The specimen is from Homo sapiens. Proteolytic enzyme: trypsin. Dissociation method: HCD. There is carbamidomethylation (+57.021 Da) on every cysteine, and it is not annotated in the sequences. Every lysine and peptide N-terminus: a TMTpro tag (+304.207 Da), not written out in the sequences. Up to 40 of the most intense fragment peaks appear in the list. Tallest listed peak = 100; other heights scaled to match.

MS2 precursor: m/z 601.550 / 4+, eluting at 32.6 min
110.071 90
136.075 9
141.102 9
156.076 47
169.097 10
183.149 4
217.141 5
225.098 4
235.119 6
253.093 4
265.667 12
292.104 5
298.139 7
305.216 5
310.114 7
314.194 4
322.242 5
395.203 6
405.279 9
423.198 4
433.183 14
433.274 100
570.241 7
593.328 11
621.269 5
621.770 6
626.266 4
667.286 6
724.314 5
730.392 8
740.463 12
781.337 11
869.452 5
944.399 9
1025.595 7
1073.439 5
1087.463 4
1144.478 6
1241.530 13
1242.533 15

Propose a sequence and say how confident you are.
QPPLLGDHPAEYGGPHGGYH (confidence 99%)

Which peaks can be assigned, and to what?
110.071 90 immonium H
136.075 9 immonium Y
141.102 9 int PA-CO
156.076 47 y1
169.097 10 int PA
183.149 4 ?
217.141 5 ?
225.098 4 int DH-CO
235.119 6 int HP
253.093 4 int DH
265.667 12 ?
292.104 5 ?
298.139 7 int PAE
305.216 5 whole tag
310.114 7 int GDH
314.194 4 ?
322.242 5 ?
395.203 6 ?
405.279 9 a1
423.198 4 int LGDH
433.183 14 y4
433.274 100 b1
570.241 7 y5
593.328 11 int PPLLGD
621.269 5 y12^2+
621.770 6 y12^2+ isotope
626.266 4 ?
667.286 6 y6
724.314 5 y7
730.392 8 b11^2+
740.463 12 b4
781.337 11 y8
869.452 5 ?
944.399 9 y9
1025.595 7 b7
1073.439 5 y10
1087.463 4 ?
1144.478 6 y11
1241.530 13 y12
1242.533 15 y12 isotope

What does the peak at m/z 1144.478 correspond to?
m/z 1144.478 is assigned as y11, that is, the last 11 residues (AEYGGPHGGYH), charge 1+.

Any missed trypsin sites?
Zero.